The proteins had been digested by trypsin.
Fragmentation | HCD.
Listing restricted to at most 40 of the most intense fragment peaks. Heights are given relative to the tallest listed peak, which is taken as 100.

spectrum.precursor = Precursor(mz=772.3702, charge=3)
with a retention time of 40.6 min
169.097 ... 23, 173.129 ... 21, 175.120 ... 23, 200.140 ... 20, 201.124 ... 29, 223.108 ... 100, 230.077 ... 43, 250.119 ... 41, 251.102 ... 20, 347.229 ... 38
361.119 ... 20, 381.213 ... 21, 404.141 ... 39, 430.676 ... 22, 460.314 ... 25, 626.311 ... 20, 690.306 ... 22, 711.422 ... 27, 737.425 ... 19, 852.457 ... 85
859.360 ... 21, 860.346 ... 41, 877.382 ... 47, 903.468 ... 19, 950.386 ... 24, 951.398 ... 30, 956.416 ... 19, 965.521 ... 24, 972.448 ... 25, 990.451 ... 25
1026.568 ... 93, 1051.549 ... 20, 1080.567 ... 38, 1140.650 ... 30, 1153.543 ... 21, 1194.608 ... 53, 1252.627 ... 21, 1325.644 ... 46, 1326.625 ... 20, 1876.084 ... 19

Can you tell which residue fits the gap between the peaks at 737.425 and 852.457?
The spacing comes out at 115.032. That corresponds to aspartate (D), residue mass 115.027.

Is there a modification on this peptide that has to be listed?
No, nothing to report.

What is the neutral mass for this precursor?
It comes to 2314.089 Da, via (m/z − 1.00728) × 3.

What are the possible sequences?
#1 QKEDDNFLMNDIDNYLSIK (prob. 0.99)

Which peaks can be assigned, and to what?
347.229	y3
361.119	int. MND
430.676	b7-NH3++
460.314	y4
737.425	y6
852.457	y7
859.360	b7-H2O
860.346	b7-NH3
877.382	b7
965.521	y8
972.448	b8-H2O
990.451	b8
1080.567	y9
1194.608	y10
1325.644	y11

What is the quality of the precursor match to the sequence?
The computed m/z is 772.3669; the error is therefore +4.3 ppm.